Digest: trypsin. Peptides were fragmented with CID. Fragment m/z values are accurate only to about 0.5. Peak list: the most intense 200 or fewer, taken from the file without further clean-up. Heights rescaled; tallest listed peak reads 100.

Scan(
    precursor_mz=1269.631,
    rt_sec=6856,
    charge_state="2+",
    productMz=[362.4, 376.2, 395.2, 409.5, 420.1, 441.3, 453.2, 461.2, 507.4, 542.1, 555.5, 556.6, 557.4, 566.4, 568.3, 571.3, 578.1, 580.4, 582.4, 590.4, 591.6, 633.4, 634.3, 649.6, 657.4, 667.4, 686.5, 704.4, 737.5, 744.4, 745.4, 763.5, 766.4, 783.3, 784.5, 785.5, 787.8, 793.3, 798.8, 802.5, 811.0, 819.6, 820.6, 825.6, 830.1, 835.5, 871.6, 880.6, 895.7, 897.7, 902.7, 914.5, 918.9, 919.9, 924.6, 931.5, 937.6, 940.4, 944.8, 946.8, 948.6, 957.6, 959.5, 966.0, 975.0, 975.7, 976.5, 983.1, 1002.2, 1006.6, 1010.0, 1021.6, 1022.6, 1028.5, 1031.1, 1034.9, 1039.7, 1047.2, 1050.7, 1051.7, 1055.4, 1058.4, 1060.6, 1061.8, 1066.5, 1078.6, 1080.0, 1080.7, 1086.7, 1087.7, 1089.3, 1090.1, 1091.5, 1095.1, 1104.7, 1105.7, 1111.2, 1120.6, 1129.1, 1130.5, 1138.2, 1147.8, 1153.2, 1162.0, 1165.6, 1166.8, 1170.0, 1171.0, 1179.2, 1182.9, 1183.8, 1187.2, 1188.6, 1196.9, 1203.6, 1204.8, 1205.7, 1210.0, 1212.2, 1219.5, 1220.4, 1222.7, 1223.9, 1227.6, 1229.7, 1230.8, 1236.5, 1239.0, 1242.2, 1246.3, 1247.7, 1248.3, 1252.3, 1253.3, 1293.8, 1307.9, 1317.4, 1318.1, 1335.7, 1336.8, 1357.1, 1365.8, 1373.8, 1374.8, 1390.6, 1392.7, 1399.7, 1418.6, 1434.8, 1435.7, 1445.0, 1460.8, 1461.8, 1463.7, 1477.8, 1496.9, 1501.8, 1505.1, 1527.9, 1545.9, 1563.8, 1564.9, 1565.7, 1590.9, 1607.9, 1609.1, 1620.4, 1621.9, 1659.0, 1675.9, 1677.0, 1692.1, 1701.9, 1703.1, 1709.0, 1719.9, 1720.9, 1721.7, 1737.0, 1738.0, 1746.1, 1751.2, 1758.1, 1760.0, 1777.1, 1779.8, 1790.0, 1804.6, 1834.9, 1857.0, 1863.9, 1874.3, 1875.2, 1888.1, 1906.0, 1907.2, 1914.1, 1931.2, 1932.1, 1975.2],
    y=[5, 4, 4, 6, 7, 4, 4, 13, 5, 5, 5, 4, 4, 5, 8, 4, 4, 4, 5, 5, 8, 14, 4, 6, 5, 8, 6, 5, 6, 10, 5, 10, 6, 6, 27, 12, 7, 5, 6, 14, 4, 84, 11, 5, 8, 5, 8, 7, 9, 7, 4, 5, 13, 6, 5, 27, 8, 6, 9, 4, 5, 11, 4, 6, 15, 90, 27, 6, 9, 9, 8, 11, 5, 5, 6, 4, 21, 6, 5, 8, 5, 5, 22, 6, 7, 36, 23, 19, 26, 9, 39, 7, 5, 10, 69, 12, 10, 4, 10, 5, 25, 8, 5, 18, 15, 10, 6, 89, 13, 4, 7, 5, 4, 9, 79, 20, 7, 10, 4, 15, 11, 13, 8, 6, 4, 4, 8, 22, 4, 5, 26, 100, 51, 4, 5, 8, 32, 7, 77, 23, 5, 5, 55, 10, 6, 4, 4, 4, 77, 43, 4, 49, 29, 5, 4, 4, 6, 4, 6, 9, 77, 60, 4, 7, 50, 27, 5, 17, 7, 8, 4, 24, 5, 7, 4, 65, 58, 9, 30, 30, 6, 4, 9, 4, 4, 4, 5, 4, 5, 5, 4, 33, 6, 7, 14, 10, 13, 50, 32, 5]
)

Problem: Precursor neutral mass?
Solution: 2537.247 Da [(m/z − 1.00728) × 2].

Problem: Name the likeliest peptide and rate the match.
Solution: TPYVFGHEFSGIVEGVGENVSSVK
Match probability: 99%

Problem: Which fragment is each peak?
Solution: 633.4 (y6), 819.6 (y8), 975.7 (y10), 1104.7 (y11), 1203.6 (y12), 1373.8 (y14), 1460.8 (y15), 1607.9 (y16), 1737.0 (y17), 937.6 (y18++), 1931.2 (y19), 1039.7 (y20++), 1089.3 (y21++), 1171.0 (y22++), 461.2 (b4), 802.5 (b7), 931.5 (b8), 1078.6 (b9), 1165.6 (b10), 1222.7 (b11), 1335.7 (b12), 1434.8 (b13), 1563.8 (b14), 1719.9 (b16), 1906.0 (b18), 1196.9 (b23++), 744.4 (y7-H2O), 957.6 (y10-H2O), 1590.9 (y16-NH3), 1857.0 (y18-NH3), 590.4 (b5-H2O), 784.5 (b7-H2O), 1060.6 (b9-H2O), 1545.9 (b14-H2O), 1701.9 (b16-H2O), 1888.1 (b18-H2O), 580.4 (a5), 634.3 (y6 13C), 785.5 (b7-H2O 13C), 820.6 (y8 13C), 976.5 (y10 13C), 1061.8 (b9-H2O 13C), 1105.7 (y11 13C), 1166.8 (b10 13C), 1204.8 (y12 13C), 1336.8 (b12 13C), 1374.8 (y14 13C), 1435.7 (b13 13C), 1461.8 (y15 13C), 1564.9 (b14 13C), 1609.1 (y16 13C), 1720.9 (b16 13C), 1738.0 (y17 13C), 1907.2 (b18 13C), 1932.1 (y19 13C)